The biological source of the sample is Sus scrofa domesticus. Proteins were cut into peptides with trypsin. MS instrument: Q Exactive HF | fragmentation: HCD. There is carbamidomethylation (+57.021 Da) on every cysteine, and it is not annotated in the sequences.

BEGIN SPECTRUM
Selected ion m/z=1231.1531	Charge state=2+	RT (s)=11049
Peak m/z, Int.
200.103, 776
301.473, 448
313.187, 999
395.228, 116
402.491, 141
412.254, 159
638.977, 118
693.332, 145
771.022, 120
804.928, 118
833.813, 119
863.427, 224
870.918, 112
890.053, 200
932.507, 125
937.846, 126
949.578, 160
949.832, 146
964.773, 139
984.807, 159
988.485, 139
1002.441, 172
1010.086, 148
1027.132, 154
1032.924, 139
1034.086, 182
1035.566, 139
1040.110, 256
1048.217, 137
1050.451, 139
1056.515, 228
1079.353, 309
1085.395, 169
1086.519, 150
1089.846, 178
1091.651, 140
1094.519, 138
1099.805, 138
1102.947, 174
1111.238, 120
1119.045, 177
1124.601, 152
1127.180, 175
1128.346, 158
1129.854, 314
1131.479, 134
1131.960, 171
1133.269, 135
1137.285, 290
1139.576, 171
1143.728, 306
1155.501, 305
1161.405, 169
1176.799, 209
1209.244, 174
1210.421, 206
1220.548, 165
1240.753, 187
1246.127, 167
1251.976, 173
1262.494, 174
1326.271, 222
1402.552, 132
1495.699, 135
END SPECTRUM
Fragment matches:
m/z 200.103: b2
m/z 313.187: b3
m/z 395.228: b4-17
m/z 412.254: b4
m/z 863.427: y8
Assignment: AQLVPLSASVSVEFAVAVTDCVAK, 60%